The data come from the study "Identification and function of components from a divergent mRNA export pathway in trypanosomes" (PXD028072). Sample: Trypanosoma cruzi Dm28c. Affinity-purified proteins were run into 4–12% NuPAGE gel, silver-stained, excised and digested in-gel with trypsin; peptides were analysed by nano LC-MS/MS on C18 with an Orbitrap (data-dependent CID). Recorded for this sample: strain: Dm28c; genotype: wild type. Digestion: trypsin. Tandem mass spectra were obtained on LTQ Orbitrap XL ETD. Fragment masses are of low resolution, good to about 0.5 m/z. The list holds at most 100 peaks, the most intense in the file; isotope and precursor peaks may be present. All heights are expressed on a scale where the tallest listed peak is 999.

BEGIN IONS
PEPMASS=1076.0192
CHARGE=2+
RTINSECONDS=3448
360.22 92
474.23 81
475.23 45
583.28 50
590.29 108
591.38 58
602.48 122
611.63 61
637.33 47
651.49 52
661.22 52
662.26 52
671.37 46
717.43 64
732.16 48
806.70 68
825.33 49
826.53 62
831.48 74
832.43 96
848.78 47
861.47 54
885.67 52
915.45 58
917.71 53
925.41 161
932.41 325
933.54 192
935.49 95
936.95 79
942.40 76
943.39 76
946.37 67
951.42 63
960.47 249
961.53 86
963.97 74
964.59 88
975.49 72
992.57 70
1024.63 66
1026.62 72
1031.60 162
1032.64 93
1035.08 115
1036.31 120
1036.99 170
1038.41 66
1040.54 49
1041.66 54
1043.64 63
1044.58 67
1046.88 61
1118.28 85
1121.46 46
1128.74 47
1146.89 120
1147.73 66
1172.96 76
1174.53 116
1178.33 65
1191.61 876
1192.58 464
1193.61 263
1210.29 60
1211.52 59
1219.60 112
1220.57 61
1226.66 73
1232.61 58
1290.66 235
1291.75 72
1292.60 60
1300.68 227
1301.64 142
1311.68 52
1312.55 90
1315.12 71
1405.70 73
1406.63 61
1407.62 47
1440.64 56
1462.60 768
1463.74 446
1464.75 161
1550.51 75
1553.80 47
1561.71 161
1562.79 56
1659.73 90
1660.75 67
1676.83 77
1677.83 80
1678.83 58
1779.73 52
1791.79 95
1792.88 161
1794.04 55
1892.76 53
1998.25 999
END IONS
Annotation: y(4) 474.23, y(6) 602.48, y(7) 717.43, y(8) 831.48, y(10) 1031.60, y(11) 1191.61, y(12) 1290.66, y(13) 1405.70, y(14) 1462.60, y(15) 1561.71, y(16) 1676.83, y(17) 1791.79, b(3) 360.22, b(4) 475.23, b(5) 590.29, b(8) 861.47, b(9) 960.47, b(11) 1219.60, y(9)-NH3 915.45, y(11)-NH3 1174.53, b(6)-H2O 671.37, b(9)-H2O 942.40, b(16)-H2O 1659.73, y(9) or a(9) 932.41, b(9) 13C 961.53, y(10) 13C 1032.64, y(11) 13C 1192.58, b(11) 13C 1220.57, y(12) 13C 1291.75, y(14) 13C 1463.74, y(15) 13C 1562.79
Putative IDs:
  M[+15.9949]LVDDVGDVC[+57.0215]VTNDGATILK - very strong
Modified residues: oxidation on M1 and carbamidomethylation on C10
Elemental formula: C89H151N23O34S2
Theoretical neutral mass: 2150.0235 Da
Precursor mass error: +0.2 ppm
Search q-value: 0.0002
Source protein: T-complex protein 1 subunit alpha (TCDM_02683, V5B5Q0)
Order not shown by the fragments: M1-V3, G15-A16, T17-K20